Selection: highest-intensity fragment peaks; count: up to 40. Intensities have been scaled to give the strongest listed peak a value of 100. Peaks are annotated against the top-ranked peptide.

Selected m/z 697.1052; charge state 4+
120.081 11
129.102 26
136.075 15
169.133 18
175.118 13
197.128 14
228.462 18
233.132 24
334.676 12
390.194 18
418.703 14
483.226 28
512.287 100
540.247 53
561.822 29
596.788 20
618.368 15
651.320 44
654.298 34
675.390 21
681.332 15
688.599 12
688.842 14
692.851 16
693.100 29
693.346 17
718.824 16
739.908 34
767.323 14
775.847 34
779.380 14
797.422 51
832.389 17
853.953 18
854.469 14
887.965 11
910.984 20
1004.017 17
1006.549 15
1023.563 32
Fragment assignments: b2-NH3++ 120.081, internal VP-CO 169.133, y1 175.118, internal VP 197.128, y6-NH3++ 334.676, b6++ 390.194, b7++ 418.703, b8++ 483.226, y10++ 512.287, b9++ 540.247, y11++ 561.822, b10++ 596.788, y12++ 618.368, b5 651.320, b11++ 654.298, y13++ 675.390, precursor-NH3++++ 692.851, precursor-NH3++++ iso1 693.100, precursor-NH3++++ iso2 693.346, b12++ 718.824, y14++ 739.908, b13-NH3++ 767.323, b13++ 775.847, b6 779.380, y15++ 797.422, b14++ 832.389, y16++ 853.953, y17++ 910.984, y19++ 1004.017, y10-NH3 1006.549, y10 1023.563
ID: VREEHQGENLDENLVPVAAAEGRPR [almost certain, 99%]
Modified residues: none | Chemical formula: C116H189N39O41 | Theoretical neutral mass: 2784.3903 Da | Mass error: +0.5 ppm | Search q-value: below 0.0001 | Protein: E3 ubiquitin-protein ligase AMFR (AMFR, Q9UKV5) | Location: 390-414 | Protein's organism: Homo sapiens | Order not fixed by the main ion series: V1-H5, P16-P24

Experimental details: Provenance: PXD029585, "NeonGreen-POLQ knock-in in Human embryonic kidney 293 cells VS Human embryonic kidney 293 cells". The origin of the sample is Homo sapiens. Experimental condition: strain: HEK-293T; material: nuclear extract; extract: mNeonGreen-Trap immunoprecipitation. Protein cleavage by trypsin. How were the spectra acquired? On Orbitrap Exploris 480, using HCD.